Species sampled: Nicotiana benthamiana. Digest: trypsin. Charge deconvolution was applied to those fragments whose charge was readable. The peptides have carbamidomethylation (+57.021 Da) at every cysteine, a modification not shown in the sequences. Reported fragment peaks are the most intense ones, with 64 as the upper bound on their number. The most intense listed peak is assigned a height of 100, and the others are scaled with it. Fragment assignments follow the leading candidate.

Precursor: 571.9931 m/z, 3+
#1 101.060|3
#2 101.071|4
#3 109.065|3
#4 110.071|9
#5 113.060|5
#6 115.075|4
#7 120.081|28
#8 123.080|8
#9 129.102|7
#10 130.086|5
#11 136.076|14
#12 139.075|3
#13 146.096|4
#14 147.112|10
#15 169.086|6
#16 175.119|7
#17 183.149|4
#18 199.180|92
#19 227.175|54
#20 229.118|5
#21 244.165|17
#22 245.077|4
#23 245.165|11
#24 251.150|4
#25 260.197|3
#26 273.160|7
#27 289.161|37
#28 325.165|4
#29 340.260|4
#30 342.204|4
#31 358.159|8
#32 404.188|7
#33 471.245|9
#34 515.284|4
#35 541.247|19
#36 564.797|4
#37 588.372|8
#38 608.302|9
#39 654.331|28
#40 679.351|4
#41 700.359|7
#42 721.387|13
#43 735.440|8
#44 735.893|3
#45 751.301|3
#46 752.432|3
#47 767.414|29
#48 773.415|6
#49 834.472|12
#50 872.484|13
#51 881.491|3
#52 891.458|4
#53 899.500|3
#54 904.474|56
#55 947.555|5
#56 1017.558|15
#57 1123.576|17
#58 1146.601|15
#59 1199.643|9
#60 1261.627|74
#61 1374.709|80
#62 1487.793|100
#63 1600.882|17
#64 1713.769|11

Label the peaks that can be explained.
175.12 [y1], 289.16 [y2], 404.19 [y3], 541.25 [y4], 654.33 [y5], 767.41 [y6], 904.47 [y7], 1017.56 [y8], 1146.60 [y9], 1261.63 [y10], 1374.71 [y11], 1487.79 [y12], 1600.88 [y13], 227.18 [b2], 340.26 [b3], 947.56 [b8], 564.80 [y9-H2O 2+], 679.35 [y11-NH3 2+], 735.89 [y12-NH3 2+], 199.18 [a2], 229.12 [int(ID)], 245.08 [int(DE)], 251.15 [int(IH)], 342.20 [int(IID)], 358.16 [int(IDE)], 471.25 [int(IIDE)], 110.07 [H immonium]

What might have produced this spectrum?
LLIIDEIHLLHDNR [99%]

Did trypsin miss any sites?
Count: 0.

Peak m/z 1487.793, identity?
m/z 1487.793 is y12: the last 12 residues (IIDEIHLLHDNR), charge 1+.

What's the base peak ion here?
m/z: 1487.793 | Ion: y12 | Description: the last 12 residues (IIDEIHLLHDNR), charge 1+

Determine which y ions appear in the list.
y1, y2, y3, y4, y5, y6, y7, y8, y9, y10, y11, y12 and y13.